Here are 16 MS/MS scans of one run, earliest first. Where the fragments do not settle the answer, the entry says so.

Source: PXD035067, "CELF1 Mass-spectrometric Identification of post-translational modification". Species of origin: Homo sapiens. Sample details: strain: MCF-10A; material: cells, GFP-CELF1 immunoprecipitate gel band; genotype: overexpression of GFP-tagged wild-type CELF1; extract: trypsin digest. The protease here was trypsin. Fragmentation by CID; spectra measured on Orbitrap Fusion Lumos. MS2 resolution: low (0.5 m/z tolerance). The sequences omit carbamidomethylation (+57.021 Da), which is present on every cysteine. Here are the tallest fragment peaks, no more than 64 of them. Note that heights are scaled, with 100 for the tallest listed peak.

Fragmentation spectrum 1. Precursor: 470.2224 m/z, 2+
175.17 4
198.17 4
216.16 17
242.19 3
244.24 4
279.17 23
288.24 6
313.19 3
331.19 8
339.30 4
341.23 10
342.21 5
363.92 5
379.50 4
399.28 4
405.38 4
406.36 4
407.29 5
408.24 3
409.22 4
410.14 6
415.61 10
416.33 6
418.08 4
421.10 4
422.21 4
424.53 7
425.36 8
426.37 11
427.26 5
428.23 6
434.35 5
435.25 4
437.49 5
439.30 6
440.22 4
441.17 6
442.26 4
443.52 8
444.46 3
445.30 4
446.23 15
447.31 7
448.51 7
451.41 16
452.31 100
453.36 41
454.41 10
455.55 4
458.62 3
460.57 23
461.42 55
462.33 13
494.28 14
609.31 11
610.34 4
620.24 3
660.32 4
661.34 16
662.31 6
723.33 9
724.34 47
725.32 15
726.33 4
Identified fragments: [(279.17, "y2 +PY"), (407.29, "y3 +K"), (494.28, "y4 +S"), (609.31, "y5 +D"), (724.34, "y6 +N[Deamidated]"), (216.16, "b2 +SK"), (331.19, "b3 +N[Deamidated]"), (446.23, "b4 +D"), (661.34, "b6 +SK"), (198.17, "b2-H2O"), (313.19, "b3-H2O"), (428.23, "b4-H2O"), (461.42, "precursor-H2O++"), (610.34, "y5 13C"), (662.31, "b6 13C"), (725.32, "y6 13C")]
ID: SKN[Deamidated]DSKPY, almost certain
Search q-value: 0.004

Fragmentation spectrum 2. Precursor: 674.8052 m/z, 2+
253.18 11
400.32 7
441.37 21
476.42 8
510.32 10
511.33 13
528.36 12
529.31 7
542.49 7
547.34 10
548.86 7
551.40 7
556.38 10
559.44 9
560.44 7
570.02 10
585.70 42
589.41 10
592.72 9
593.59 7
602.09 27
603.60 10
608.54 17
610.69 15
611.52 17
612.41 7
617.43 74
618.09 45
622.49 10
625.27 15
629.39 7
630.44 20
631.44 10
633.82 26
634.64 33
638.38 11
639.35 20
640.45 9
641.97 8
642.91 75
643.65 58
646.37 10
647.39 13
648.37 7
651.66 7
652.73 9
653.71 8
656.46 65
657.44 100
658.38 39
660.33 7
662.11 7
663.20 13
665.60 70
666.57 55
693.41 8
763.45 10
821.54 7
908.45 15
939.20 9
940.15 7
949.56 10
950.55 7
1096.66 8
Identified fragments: [(441.37, "y3 +FFK"), (556.38, "y4 +D"), (693.41, "y5 +H"), (821.54, "y6 +Q"), (949.56, "y7 +K"), (1096.66, "y8 +M[Oxidation]"), (548.86, "y8++"), (617.43, "y9++ +H"), (253.18, "b2 +DH"), (400.32, "b3 +M[Oxidation]"), (528.36, "b4 +K"), (656.46, "b5 +Q"), (908.45, "b7 +HD"), (602.09, "b9++ +FF"), (510.32, "b4-H2O"), (511.33, "b4-NH3"), (638.38, "b5-H2O"), (639.35, "b5-NH3"), (665.60, "precursor-H2O++"), (640.45, "b5-NH3 13C"), (950.55, "y7 13C")]
ID: DHM[Oxidation]KQHDFFK, almost certain
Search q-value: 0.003 | Termini: one end was not made by the enzyme

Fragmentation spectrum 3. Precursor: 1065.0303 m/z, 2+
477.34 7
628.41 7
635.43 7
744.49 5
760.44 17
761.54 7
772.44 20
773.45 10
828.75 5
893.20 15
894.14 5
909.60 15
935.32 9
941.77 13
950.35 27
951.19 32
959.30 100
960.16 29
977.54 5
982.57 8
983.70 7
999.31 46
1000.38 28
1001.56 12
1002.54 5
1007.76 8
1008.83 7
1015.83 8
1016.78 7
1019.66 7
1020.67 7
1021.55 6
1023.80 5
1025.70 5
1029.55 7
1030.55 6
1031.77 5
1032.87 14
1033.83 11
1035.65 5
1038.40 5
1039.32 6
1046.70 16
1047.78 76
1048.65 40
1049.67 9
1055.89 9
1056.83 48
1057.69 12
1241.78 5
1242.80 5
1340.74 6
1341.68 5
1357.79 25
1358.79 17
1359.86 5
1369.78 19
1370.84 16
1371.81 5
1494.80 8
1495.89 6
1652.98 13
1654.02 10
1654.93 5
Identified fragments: [(477.34, "y4"), (760.44, "y7 +PAD"), (1019.66, "y9 +MK"), (1357.79, "y12 +PIQ"), (1494.80, "y13 +H"), (959.30, "y17++"), (1015.83, "y18++ +L"), (635.43, "b6"), (772.44, "b7 +H"), (982.57, "b9 +PI"), (1241.78, "b11 +QM"), (1369.78, "b12 +K"), (1652.98, "b15 +PAD"), (935.32, "b17++ +SE"), (999.31, "b18++ +K"), (1340.74, "y12-NH3"), (744.49, "a7"), (1055.89, "precursor-H2O++"), (761.54, "y7 13C"), (773.45, "b7 13C"), (1341.68, "y12-NH3 13C"), (1358.79, "y12 13C"), (1370.84, "b12 13C"), (1495.89, "y13 13C"), (1654.02, "b15 13C")]
ID: VLPGMHHPIQMKPADSEKN, almost certain
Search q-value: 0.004 | Termini: one end was not made by the enzyme

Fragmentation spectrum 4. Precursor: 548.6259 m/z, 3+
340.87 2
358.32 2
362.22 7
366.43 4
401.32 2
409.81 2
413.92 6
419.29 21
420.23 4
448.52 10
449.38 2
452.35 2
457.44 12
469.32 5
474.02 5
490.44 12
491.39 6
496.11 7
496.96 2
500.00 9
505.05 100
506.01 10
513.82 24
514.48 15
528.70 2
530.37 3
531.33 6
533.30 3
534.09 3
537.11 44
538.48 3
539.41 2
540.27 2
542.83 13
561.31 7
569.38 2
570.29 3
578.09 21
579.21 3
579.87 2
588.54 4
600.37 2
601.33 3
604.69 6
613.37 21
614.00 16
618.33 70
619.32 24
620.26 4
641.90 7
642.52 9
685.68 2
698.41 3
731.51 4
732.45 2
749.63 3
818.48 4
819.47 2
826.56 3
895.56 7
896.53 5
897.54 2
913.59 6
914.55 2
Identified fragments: [(362.22, "y3 +SQK"), (490.44, "y4 +Q"), (731.51, "y6 +QL"), (818.48, "y7 +S"), (409.81, "y7++"), (826.56, "b7"), (913.59, "b8 +S"), (457.44, "b8++"), (578.09, "b10++ +QL"), (448.52, "b8-H2O++"), (542.83, "precursor-H2O+++"), (732.45, "y6 13C"), (819.47, "y7 13C"), (914.55, "b8 13C")]
ID: QAN[Deamidated]RLLESQLQSQK, about even; alternatively Q[Deamidated]ANRLLESLQQSQK, less likely; alternatively Q[Deamidated]ANRLLESQLQSQK, less likely

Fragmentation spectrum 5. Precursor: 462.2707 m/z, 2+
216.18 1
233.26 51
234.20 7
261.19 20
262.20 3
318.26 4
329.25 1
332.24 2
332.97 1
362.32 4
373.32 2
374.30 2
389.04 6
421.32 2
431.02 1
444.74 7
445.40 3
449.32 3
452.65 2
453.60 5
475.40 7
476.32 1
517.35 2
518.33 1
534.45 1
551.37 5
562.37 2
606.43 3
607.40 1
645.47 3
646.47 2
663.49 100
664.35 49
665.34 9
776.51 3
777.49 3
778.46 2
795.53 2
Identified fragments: [(362.32, "y3 +SKK"), (475.40, "y4 +I"), (606.43, "y5 +M"), (663.49, "y6 +G"), (332.24, "y6++"), (776.51, "y7 +I"), (261.19, "b2 +FI"), (318.26, "b3 +G"), (449.32, "b4 +M"), (562.37, "b5 +I"), (777.49, "b7 +SK"), (645.47, "y6-H2O"), (233.26, "a2"), (476.32, "y4 13C"), (607.40, "y5 13C"), (664.35, "y6 13C"), (778.46, "b7 13C")]
ID: FIGMISKK, almost certain
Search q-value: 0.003 | Termini: one end was not made by the enzyme

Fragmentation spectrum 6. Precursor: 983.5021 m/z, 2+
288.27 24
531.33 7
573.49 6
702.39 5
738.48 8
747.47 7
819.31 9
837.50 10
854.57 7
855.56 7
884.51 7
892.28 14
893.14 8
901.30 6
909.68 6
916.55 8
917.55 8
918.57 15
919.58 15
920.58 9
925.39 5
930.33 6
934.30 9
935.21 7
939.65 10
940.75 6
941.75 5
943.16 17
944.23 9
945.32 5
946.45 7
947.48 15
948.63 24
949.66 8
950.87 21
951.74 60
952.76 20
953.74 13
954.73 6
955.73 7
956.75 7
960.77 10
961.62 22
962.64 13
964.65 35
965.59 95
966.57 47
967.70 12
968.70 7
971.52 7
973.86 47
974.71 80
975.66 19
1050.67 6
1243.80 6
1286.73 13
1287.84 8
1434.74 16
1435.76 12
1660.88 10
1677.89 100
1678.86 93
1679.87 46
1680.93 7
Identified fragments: [(288.27, "y2 +LR"), (531.33, "y4 +KD"), (909.68, "y15++"), (1434.74, "b12"), (1677.89, "b14 +KD"), (916.55, "y7-NH3"), (1660.88, "b14-NH3"), (973.86, "precursor-H2O++"), (1435.76, "b12 13C"), (1678.86, "b14 13C")]
ID: M[Oxidation]FVGQVPRTWSEKDLR isolated at M+1, about even

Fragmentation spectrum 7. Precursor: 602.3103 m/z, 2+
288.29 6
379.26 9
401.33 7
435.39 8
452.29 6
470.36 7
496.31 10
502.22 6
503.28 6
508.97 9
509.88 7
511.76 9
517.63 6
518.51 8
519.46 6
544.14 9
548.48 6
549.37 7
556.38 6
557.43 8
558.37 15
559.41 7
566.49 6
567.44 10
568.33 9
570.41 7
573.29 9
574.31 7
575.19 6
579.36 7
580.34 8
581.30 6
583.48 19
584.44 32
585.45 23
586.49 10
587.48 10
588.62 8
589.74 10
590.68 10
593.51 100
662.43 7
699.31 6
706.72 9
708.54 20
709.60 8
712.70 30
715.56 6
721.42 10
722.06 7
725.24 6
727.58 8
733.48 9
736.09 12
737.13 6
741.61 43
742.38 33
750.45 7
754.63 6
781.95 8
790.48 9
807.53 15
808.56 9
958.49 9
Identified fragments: no assignments
ID: unidentified

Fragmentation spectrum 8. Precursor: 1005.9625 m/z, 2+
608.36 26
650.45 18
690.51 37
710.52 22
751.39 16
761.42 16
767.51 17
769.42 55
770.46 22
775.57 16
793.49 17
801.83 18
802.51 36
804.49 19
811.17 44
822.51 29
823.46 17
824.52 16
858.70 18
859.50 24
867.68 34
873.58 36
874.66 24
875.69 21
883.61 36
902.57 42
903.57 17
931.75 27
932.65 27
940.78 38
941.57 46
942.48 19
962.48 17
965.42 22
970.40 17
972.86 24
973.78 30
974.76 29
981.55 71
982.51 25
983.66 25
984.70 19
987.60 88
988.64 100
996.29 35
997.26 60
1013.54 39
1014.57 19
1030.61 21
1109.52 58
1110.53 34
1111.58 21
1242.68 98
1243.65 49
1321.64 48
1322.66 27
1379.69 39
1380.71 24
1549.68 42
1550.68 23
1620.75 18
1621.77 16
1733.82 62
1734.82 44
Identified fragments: [(690.51, "y6"), (902.57, "y8 +PD"), (1030.61, "y9 +Q"), (1242.68, "y11 +PD"), (1379.69, "y12 +H"), (804.49, "y14++ +LD"), (883.61, "y16++ +GT"), (940.78, "y17++ +N"), (769.42, "b7"), (981.55, "b9 +PD"), (1109.52, "b10 +Q"), (1321.64, "b12 +PD"), (1549.68, "b14 +LD"), (775.57, "b14++"), (1620.75, "b15 +A"), (811.17, "b15++"), (1733.82, "b16 +I"), (867.68, "b16++"), (751.39, "b7-H2O"), (931.75, "b17++ or y17-H2O++"), (997.26, "precursor-H2O++"), (770.46, "b7 13C"), (903.57, "y8 13C"), (982.51, "b9 13C"), (1110.53, "b10 13C"), (1243.65, "y11 13C"), (1322.66, "b12 13C"), (1380.71, "y12 13C"), (1550.68, "b14 13C"), (1621.77, "b15 13C"), (1734.82, "b16 13C")]
ID: MNGTLDHPDQPDLDAIKM, almost certain
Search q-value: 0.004 | Termini: one end was not made by the enzyme

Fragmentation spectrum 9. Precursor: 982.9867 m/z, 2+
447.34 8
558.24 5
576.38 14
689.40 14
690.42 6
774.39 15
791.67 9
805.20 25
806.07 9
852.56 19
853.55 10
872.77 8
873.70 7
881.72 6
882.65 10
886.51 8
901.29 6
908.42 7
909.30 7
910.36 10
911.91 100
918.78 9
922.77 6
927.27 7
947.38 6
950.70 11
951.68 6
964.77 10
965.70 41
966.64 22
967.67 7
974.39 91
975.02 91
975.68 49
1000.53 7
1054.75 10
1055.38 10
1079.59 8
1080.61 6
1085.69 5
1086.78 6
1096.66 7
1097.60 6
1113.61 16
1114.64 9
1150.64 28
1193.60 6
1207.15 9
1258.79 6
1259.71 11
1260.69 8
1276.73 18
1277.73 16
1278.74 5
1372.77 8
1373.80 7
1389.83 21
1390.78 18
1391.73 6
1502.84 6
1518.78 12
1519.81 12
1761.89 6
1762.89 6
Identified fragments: [(447.34, "y4"), (576.38, "y5 +E"), (689.40, "y6 +I"), (852.56, "y7 +Y"), (965.70, "y8 +L"), (1079.59, "y9 +N"), (805.20, "y13++"), (886.51, "b7"), (1000.53, "b8 +N"), (1113.61, "b9 +L"), (1276.73, "b10 +Y"), (1389.83, "b11 +I"), (1518.78, "b12 +E"), (1761.89, "b14 +NE"), (881.72, "b14++"), (1096.66, "b9-NH3"), (1258.79, "b10-H2O"), (1259.71, "b10-NH3"), (1372.77, "b11-NH3"), (1085.69, "a9"), (974.39, "precursor-H2O++"), (690.42, "y6 13C"), (853.55, "y7 13C"), (966.64, "y8 13C"), (1080.61, "y9 13C"), (1097.60, "b9-NH3 13C"), (1114.64, "b9 13C"), (1260.69, "b10-NH3 13C"), (1277.73, "b10 13C"), (1373.80, "b11-NH3 13C"), (1390.78, "b11 13C"), (1519.81, "b12 13C"), (1762.89, "b14 13C")]
ID: QIDREMLNLYIENEGK, almost certain
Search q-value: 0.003 | Termini: one end was not made by the enzyme

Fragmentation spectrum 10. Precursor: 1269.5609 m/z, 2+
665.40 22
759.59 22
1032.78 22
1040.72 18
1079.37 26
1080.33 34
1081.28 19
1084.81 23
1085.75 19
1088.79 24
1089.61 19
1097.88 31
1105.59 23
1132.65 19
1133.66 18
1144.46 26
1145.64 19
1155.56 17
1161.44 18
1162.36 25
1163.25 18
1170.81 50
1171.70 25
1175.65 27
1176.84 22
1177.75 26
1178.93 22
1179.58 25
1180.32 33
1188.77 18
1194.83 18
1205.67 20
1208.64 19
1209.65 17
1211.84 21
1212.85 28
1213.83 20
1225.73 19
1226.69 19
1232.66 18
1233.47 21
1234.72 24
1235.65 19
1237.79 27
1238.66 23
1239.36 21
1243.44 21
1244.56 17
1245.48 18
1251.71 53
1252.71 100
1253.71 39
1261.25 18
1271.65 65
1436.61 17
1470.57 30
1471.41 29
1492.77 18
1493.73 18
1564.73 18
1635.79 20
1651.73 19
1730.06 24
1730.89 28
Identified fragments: [(1175.65, "y10"), (759.59, "b7"), (1234.72, "b11"), (1492.77, "b13 +EE"), (1097.88, "b20++"), (1105.59, "a10"), (1176.84, "y10 13C"), (1235.65, "b11 13C"), (1493.73, "b13 13C")]
ID: GKNQAFIEMNTEEAANTMVNYY, about even

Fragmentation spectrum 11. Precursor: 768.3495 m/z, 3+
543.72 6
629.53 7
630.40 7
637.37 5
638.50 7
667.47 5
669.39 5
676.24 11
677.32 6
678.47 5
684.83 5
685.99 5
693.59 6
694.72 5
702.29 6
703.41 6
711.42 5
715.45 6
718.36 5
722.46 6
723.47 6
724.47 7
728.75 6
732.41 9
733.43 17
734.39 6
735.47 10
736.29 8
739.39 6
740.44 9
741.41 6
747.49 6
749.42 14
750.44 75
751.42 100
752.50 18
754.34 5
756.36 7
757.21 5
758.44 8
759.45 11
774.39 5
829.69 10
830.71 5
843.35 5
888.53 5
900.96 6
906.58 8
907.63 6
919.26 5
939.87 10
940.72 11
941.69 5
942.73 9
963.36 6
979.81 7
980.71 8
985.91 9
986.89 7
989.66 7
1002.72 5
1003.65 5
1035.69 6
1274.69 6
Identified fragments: [(732.41, "y5"), (888.53, "y7 +GV"), (829.69, "y13++"), (759.45, "b6")]
ID: TLNEWDSRHCN[Deamidated]GVDWRQK isolated at M+1, less likely

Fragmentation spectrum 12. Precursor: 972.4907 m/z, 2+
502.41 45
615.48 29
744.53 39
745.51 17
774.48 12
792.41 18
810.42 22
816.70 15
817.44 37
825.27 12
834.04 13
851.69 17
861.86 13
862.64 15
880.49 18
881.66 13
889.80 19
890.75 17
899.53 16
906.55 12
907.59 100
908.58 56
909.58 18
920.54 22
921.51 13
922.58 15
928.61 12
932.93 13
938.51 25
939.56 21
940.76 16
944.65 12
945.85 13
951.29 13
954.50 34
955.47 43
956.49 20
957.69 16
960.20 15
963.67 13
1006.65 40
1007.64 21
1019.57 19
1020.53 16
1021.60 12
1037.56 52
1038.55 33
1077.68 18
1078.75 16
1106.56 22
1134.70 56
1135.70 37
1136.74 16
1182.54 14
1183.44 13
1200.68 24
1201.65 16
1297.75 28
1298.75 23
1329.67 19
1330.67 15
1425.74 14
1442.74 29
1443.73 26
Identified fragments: [(502.41, "y4"), (615.48, "y5 +I"), (744.53, "y6 +E"), (907.59, "y7 +Y"), (1006.65, "y8 +V"), (1077.68, "y9 +A"), (1134.70, "y10 +G"), (1297.75, "y11 +Y"), (851.69, "y14++ +FEQ"), (810.42, "b6"), (938.51, "b8 +GA"), (1037.56, "b9 +V"), (1200.68, "b10 +Y"), (1329.67, "b11 +E"), (1442.74, "b12 +I"), (792.41, "b6-H2O"), (920.54, "b8-H2O"), (1019.57, "b9-H2O"), (1182.54, "b10-H2O"), (1425.74, "y12 or b12-NH3"), (963.67, "precursor-H2O++"), (745.51, "y6 13C"), (908.58, "y7 13C"), (1007.64, "y8 13C"), (1038.55, "b9 13C"), (1135.70, "y10 13C"), (1201.65, "b10 13C"), (1298.75, "y11 13C"), (1330.67, "b11 13C"), (1443.73, "b12 13C")]
ID: ELFEQYGAVYEIN[Deamidated]VLR, highly likely
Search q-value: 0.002

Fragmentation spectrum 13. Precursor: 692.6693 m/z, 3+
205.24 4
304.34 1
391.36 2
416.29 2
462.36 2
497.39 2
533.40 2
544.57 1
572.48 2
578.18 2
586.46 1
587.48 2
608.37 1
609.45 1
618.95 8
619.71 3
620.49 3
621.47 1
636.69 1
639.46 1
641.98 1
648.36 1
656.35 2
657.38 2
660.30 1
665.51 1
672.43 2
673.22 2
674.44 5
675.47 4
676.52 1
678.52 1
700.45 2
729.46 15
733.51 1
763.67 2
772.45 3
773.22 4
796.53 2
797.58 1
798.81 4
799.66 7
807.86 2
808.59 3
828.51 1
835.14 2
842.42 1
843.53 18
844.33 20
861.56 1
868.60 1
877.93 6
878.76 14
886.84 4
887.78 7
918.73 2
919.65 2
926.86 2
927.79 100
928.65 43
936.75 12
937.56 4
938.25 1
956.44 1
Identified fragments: [(674.44, "y7"), (844.33, "b17++"), (887.78, "b18++ +S"), (878.76, "b18-H2O++ or b18-NH3++")]
ID: AGEAAELQDAEVESSAKSGKP isolated at M+2, more likely than not

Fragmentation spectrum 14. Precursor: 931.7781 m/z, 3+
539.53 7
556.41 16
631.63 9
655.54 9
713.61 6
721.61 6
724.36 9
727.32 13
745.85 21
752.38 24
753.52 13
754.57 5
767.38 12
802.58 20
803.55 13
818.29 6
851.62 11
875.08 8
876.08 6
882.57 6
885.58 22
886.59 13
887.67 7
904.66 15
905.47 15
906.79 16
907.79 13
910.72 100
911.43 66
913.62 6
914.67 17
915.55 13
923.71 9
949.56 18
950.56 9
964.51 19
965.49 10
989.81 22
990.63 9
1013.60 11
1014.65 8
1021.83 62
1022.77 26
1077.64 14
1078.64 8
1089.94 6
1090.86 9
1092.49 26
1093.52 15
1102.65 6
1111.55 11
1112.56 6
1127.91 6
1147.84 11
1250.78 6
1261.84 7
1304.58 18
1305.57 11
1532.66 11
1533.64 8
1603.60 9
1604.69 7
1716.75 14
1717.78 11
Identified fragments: [(556.41, "y5"), (655.54, "y6 +V"), (949.56, "y8 +M[Oxidation]F"), (1077.64, "y9 +K"), (539.53, "y9++"), (631.63, "y11++ +AI"), (745.85, "y13++ +LD"), (851.62, "y15++ +PD"), (1021.83, "y18++ +PDQ"), (1089.94, "y19++ +H"), (727.32, "y19+++"), (1147.84, "y20++ +D"), (752.38, "b7"), (1092.49, "b10 +PDQ"), (1304.58, "b12 +PD"), (1532.66, "b14 +LD"), (1603.60, "b15 +A"), (1716.75, "b16 +I"), (724.36, "a7"), (802.58, "y7 or b15++"), (753.52, "b7 13C"), (950.56, "y8 13C"), (1078.64, "y9 13C"), (1093.52, "b10 13C"), (1305.57, "b12 13C"), (1533.64, "b14 13C"), (1604.69, "b15 13C"), (1717.78, "b16 13C")]
ID: MN[Ammonia-loss]GTLDHPDQPDLDAIKM[Oxidation]FVGQVPR, more likely than not

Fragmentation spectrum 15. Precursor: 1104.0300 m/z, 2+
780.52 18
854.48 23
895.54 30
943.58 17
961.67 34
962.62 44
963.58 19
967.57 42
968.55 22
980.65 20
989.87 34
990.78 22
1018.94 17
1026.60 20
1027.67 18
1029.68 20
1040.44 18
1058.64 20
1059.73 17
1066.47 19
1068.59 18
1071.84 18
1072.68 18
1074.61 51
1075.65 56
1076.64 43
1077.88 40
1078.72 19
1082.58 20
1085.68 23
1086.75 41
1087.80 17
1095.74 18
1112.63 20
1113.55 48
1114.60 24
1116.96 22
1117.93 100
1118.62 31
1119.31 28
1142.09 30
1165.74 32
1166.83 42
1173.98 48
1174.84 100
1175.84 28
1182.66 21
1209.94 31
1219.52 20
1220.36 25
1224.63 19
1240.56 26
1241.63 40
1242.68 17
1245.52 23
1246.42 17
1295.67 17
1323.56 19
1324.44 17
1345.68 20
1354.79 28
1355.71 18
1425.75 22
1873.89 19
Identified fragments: [(780.52, "y7"), (1112.63, "y10 +SMN"), (1240.56, "y11 +Q"), (989.87, "y19++"), (854.48, "b9"), (967.57, "b10 +I"), (1182.66, "b12 +QS"), (1295.67, "b13-H2O"), (968.55, "b10 13C")]
ID: DNPVSAQAAIQSMNGFQIGMK, about even

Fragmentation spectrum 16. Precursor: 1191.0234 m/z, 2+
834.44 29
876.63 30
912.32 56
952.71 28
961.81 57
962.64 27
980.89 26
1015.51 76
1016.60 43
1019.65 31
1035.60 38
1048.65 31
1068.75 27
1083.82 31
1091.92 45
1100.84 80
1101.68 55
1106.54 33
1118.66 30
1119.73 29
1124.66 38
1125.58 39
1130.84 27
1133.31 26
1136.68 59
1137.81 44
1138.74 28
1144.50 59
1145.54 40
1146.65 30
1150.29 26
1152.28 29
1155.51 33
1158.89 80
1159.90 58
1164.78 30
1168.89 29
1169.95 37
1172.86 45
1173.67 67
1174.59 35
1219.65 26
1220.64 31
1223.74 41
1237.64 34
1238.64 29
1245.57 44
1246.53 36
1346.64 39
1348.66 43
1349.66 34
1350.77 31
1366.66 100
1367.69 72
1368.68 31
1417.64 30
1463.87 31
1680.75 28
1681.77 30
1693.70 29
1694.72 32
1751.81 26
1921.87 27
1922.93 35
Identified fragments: [(1015.51, "y9"), (1144.50, "y10 +E"), (1245.57, "y11 +T"), (1346.64, "y12 +T"), (1417.64, "y13 +A"), (1693.70, "y15 +EM[Oxidation]"), (1035.60, "b9"), (1136.68, "b10 +T"), (1237.64, "b11 +T"), (1366.66, "b12 +E"), (1680.75, "b15 +DAQ"), (1751.81, "b16 +A"), (1921.87, "b18 +AV"), (1219.65, "b11-H2O"), (1348.66, "b12-H2O"), (1016.60, "y9 13C"), (1137.81, "b10 13C"), (1145.54, "y10 13C"), (1238.64, "b11 13C"), (1246.53, "y11 13C"), (1349.66, "b12-H2O 13C"), (1367.69, "b12 13C"), (1681.77, "b15 13C"), (1694.72, "y15 13C"), (1922.93, "b18 13C")]
ID: INEAFIEM[Oxidation]ATTEDAQAAVDYY, highly likely
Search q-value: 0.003 | Termini: one end was not made by the enzyme